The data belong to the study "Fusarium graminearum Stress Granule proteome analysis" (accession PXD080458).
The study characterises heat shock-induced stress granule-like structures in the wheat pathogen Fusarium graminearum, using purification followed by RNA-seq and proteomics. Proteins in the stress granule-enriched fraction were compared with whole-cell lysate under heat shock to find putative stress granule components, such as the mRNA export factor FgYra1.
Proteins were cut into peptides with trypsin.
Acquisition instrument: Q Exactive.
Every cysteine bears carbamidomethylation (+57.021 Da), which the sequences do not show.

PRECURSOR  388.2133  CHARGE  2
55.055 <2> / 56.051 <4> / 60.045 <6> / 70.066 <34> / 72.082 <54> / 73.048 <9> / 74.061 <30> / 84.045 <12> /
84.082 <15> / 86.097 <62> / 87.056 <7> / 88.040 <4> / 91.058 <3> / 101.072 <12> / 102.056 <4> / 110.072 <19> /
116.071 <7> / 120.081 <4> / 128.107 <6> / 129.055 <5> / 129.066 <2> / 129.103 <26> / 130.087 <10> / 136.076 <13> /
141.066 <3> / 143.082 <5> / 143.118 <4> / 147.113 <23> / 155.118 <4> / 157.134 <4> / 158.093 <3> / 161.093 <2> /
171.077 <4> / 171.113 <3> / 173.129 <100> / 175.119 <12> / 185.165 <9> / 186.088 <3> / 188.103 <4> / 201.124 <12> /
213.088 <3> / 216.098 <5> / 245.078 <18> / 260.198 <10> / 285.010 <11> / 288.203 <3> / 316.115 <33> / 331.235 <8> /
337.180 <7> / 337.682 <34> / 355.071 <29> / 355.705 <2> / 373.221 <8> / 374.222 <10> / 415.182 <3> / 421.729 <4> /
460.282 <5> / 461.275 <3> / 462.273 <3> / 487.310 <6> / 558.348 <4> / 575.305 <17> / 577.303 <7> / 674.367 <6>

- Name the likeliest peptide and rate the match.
  TVDEAIK - good

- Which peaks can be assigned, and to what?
  72.082 imm. V, 74.061 a1, 84.045 imm. E-H2O, 84.082 imm. K-NH3, 86.097 imm. L/I, 88.040 imm. D, 102.056 imm. E, 129.103 y1-H2O, 130.087 y1-NH3, 147.113 y1, 173.129 a2, 201.124 b2, 245.078 internal-DE, 260.198 y2, 316.115 internal-DEA, 331.235 y3, 415.182 internal-VDEA, 460.282 y4, 575.305 y5

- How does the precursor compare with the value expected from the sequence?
  Calculation gives m/z 388.2134, hence an error of -0.4 ppm.

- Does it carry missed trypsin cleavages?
  None present.

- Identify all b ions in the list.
  b2.

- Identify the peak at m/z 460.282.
  m/z 460.282 is y4: the last 4 residues (EAIK), charge 1+.